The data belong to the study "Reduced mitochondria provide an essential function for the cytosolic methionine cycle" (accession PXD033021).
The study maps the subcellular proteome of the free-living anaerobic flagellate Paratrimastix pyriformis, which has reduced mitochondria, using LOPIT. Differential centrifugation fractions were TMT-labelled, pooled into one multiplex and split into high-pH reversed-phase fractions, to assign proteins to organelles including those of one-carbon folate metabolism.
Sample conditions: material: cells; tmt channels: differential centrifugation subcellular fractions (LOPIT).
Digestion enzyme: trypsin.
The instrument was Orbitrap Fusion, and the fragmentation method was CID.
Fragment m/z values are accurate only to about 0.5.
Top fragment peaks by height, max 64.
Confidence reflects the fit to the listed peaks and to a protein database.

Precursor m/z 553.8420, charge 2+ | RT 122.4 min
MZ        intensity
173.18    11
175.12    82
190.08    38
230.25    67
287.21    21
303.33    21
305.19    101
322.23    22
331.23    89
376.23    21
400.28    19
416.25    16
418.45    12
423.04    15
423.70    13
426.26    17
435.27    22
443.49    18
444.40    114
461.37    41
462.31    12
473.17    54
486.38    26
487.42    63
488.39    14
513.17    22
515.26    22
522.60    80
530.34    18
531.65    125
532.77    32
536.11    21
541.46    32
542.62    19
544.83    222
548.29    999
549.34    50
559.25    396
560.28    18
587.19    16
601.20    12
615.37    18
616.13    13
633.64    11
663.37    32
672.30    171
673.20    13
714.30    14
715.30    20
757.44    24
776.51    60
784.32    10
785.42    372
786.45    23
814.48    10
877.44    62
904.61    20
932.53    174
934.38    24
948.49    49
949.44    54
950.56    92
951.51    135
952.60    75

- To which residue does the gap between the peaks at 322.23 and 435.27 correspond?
  The step is 113.04; leucine or isoleucine (L/I) has residue mass 113.08 and matches it.

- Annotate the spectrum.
  175.12 -> y1, 322.23 -> y2, 435.27 -> y3, 548.29 -> y4, 663.37 -> y5, 776.51 -> y6, 331.23 -> b1, 444.40 -> b2, 559.25 -> b3, 672.30 -> b4, 785.42 -> b5, 932.53 -> b6, 305.19 -> y2-NH3, 303.33 -> a1, 757.44 -> a5, 904.61 -> a6, 544.83 -> prec-H2O²⁺, 549.34 -> y4+i, 560.28 -> b3+i, 673.20 -> b4+i, 786.45 -> b5+i

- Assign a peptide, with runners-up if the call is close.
  * (+229.16)-TLDLLFR (very strong, 99%)

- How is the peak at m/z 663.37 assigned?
  m/z 663.37 represents y5, namely the last 5 residues (DLLFR), charge 1+.

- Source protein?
  AP-4 complex subunit epsilon (PAPYR_6593, A0ABQ8ULY5), residues 484 to 490.

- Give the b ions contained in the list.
  b1, b2, b3, b4, b5 and b6.